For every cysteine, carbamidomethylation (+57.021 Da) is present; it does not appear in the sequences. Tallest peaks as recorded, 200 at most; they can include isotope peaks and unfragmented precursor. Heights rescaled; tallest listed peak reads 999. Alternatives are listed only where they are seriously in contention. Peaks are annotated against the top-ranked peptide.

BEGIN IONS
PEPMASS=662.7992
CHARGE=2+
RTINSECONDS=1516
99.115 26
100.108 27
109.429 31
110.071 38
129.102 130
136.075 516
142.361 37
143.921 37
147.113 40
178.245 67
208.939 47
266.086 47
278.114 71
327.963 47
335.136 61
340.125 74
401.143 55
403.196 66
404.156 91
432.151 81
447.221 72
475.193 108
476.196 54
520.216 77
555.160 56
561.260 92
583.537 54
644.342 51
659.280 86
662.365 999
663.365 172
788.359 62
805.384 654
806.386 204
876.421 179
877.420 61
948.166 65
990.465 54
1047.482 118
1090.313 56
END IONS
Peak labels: y1 at 147.113 | y4 at 447.221 | y5 at 561.260 | y7 at 805.384 | y7^2+ at 403.196 | y8 at 876.421 | y9 at 990.465 | y10 at 1047.482 | b3 at 278.114 | b4 at 335.136 | b6 at 520.216 | y1-H2O at 129.102 | y7-NH3 at 788.359 | b5-NH3 at 432.151 | internal PFNNGE at 659.280 | imm. Y at 136.075 | y7 isotope at 806.386 | y8 isotope at 877.420
Peptide: GGYGNAPFNNGEK
Est. probability: 99%
Close rivals: n/a
PTMs: none | Molecular formula: C57H81N17O20 | Theoretical neutral mass: 1323.5844 Da | Mass error: -0.4 ppm | Explained intensity: 54% | Bond coverage: 7 of 12 | Protein: Hemin-binding protein (CUB97_05925, A0A2M8M9F8) | Observed mass: 1323.584 Da | Stretches of unproven order: G1-Y3, P7-F8, N10-E12

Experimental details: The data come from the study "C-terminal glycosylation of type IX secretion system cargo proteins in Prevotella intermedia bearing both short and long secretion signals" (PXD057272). Source species: Prevotella intermedia ATCC 25611 = DSM 20706. Experimental condition: strain: ATCC 25611; medium: brain-heart infusion and tryptic soy broth with hemin, vitamin K and cysteine; time: 24 h growth. The peptides result from digestion with trypsin. Data were collected on Orbitrap Fusion Lumos.